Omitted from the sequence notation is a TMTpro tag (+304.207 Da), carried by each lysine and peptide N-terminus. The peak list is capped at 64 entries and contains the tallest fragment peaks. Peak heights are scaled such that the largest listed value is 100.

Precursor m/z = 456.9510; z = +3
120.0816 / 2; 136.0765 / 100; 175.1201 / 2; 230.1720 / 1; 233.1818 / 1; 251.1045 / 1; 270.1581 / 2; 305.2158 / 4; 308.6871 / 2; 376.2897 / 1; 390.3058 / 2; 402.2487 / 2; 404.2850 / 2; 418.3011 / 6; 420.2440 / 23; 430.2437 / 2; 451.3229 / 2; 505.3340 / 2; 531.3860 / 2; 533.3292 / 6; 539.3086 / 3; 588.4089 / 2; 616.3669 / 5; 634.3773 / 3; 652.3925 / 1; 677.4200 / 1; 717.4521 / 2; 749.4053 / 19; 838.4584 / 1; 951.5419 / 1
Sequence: LLGELHNLR
Assignment confidence: 90%
Close rivals: none in contention
Modified residues: only the fixed ones | Molecular formula: C55[13C]7H106N16[15N]2O16 | Calculated mass: 1367.8210 Da | Error: +7.4 ppm | Share of listed intensity explained: 15% | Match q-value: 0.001 | Organism: Mus musculus | Neutral mass: 1367.831 Da | Order taken from the database: N7-L8
Peak identities: y1 = 175.1201, y4^2 = 270.1581, cleaved tag = 305.2158, a1 = 390.3058, y3 = 402.2487, b1 = 418.3011, b2 = 531.3860, y4 = 539.3086, b3 = 588.4089, y5 = 652.3925, b4 = 717.4521, y7 = 838.4584, y8 = 951.5419

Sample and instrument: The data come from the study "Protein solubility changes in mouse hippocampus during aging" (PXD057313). The sample analysed here came from Mus musculus. Experimental condition: run type: fraction series; material: hippocampus; fraction: 12. Digestion: trypsin. Setup: Orbitrap Exploris 480, HCD.